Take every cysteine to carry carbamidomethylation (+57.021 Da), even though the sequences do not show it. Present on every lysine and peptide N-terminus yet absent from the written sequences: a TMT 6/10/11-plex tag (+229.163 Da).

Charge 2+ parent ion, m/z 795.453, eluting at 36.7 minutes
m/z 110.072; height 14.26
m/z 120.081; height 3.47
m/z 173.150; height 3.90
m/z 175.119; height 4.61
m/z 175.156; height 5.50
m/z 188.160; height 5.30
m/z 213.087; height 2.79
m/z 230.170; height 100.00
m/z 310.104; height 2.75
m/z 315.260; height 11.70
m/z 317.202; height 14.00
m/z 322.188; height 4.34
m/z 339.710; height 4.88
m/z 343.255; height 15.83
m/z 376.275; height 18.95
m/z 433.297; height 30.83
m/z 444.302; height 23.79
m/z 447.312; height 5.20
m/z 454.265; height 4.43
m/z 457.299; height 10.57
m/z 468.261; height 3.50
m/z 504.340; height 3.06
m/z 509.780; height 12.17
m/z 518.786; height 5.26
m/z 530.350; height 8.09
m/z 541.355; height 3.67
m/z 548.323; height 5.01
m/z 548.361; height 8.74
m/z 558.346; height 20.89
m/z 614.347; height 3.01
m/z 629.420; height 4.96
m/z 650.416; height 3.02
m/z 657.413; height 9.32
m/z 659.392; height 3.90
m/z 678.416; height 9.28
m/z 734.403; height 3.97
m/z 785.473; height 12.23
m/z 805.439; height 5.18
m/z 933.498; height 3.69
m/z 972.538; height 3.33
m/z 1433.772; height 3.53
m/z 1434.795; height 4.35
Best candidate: INTVQAWDGK [0.99]
Chemical formula: C66[13C]8H118N16[15N]2O20
Monoisotopic mass: 1588.8979 Da
Intensity explained: 61%
Bond coverage: 9 of 9
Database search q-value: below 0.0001
Protein: Protein disulfide-isomerase A6 (pdia6, Q803F3)
Taxon: Danio rerio
Stretches of unproven order: none
Annotated peaks: 230.170 = whole tag | 315.260 = a1 | 343.255 = b1 | 376.275 = y1 | 433.297 = y2 | 457.299 = b2 | 530.350 = a3 | 548.323 = y3 | 558.346 = b3 | 629.420 = a4 | 657.413 = b4 | 734.403 = y4 | 785.473 = b5 | 805.439 = y5 | 933.498 = y6

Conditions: Species of origin: Danio rerio. Experimental condition: material: testis; time: 21 days exposure. Digestion was done with trypsin. Run on Q Exactive.